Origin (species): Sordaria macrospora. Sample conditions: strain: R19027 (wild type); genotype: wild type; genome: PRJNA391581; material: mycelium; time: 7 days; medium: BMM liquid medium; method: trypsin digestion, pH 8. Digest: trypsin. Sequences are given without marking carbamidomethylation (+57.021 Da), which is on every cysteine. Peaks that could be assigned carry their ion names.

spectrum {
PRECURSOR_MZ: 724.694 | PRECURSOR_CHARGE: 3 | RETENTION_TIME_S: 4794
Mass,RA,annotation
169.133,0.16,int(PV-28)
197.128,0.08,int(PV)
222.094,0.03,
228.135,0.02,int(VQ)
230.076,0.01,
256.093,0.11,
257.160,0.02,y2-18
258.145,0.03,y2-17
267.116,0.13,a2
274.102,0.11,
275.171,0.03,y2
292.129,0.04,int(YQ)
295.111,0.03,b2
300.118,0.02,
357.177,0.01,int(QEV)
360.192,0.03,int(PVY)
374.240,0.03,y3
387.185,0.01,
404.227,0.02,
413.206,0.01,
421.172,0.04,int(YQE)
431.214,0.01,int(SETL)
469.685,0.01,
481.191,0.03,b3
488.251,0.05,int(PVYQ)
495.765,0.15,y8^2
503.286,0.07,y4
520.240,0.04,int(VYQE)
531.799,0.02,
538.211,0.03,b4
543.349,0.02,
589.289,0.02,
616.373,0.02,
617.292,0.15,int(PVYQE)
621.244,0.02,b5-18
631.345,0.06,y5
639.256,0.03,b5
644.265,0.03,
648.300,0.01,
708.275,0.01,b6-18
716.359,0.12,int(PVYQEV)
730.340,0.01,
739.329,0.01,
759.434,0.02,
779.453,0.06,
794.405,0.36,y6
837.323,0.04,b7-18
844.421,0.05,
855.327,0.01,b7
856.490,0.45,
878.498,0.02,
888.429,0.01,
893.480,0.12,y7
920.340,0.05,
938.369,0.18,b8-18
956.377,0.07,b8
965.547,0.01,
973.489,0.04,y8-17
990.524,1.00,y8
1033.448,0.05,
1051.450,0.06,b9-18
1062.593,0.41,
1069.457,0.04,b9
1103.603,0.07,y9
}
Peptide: MYWGTSETLLPVYQEVQK
Est. probability: 0.99
Chemical formula: C100H150N22O30S